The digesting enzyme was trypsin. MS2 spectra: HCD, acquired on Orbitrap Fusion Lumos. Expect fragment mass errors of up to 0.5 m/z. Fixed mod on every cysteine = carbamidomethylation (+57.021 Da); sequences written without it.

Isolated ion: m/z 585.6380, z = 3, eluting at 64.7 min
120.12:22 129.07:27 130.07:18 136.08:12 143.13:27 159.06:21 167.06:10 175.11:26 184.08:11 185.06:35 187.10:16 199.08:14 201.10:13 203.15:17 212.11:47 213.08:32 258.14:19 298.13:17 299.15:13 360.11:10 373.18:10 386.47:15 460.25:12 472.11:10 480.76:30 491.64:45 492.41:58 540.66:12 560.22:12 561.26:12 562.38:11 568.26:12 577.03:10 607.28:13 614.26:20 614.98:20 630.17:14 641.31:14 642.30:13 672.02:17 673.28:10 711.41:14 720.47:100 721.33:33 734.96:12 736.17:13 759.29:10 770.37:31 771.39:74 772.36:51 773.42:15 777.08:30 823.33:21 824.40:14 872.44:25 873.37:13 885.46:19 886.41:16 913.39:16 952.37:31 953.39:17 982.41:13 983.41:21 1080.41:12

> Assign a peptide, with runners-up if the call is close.
TTLPDFKESEFSVVR
Estimated confidence: 99%
Other contenders: none

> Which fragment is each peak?
120.12 → imm. F
175.11 → y1+
185.06 → b2-H2O+
187.10 → y3++
203.15 → b2+
298.13 → b3-H2O+
373.18 → y3+
460.25 → y4+
480.76 → y12+++
540.66 → y9++
607.28 → y5+
614.26 → y10++
672.02 → y11++
720.47 → y12++
736.17 → y6+
777.08 → y13++
823.33 → y7+
824.40 → y7+ M+1
952.37 → y8+
953.39 → y8+ M+1
1080.41 → y9+

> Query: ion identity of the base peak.
The ion observed at m/z 720.47 is y12++. It represents the last 12 residues (PDFKESEFSVVR), charge 2+.